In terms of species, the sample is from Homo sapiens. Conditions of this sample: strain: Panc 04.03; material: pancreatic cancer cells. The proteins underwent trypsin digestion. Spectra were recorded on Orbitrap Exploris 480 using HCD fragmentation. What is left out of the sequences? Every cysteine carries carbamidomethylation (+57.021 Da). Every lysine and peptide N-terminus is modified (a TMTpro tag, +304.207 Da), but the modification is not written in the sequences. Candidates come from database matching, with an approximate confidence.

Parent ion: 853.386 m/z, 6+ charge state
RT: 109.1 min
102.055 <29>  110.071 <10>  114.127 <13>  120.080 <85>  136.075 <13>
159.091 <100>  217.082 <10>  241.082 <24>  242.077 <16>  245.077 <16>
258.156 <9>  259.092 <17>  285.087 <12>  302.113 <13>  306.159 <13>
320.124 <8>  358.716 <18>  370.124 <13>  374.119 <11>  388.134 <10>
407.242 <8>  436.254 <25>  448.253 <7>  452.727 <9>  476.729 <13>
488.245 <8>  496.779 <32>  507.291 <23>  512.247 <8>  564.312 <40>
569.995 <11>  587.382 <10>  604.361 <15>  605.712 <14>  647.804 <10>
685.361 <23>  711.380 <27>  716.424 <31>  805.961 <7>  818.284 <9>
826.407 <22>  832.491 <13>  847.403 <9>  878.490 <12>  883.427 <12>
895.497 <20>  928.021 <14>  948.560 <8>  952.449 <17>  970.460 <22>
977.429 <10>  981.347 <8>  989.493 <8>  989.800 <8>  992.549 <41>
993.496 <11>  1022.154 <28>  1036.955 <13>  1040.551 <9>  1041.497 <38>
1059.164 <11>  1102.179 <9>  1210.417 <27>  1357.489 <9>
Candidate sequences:
* MAGFDGSAW(+15.99)DEEEEEPPDHQY(+79.97)YNDFPGKEPPLGGVVDMR (tentative)
* MAGFDGSAWDEEEEEPPDH(+15.99)QY(+79.97)YNDFPGKEPPLGGVVDMR (speculative)
* MAGFDGSAWDEEEEEPPDHQY(+79.97)YNDFP(+15.99)GKEPPLGGVVDMR (speculative)
* MAGFDGSAWDEEEEEP(+15.99)PDHQY(+79.97)YNDFPGKEPPLGGVVDMR (speculative)
Too few site-determining ions to place the modification firmly.
Measured neutral mass: 5114.272 Da
Explained peaks under the best match:
  102.055 immonium E
  110.071 immonium H
  120.080 immonium F
  136.075 immonium Y
  159.091 immonium W
  217.082 int DE-CO
  241.082 int EE-H2O
  245.077 int DE
  259.092 int EE
  306.159 y2
  320.124 int GFD
  370.124 int EEE-H2O
  374.119 int DEE
  388.134 int EEE
  436.254 b1
  507.291 b2
  564.312 b3
  587.382 int PGK
  711.380 b4
  716.424 int PGKE
  818.284 int PPDHQY(+79.97)
  826.407 b5
  878.490 y14 2+
  883.427 b6
  952.449 b7-H2O
  970.460 b7
  1040.551 y10
  1041.497 b8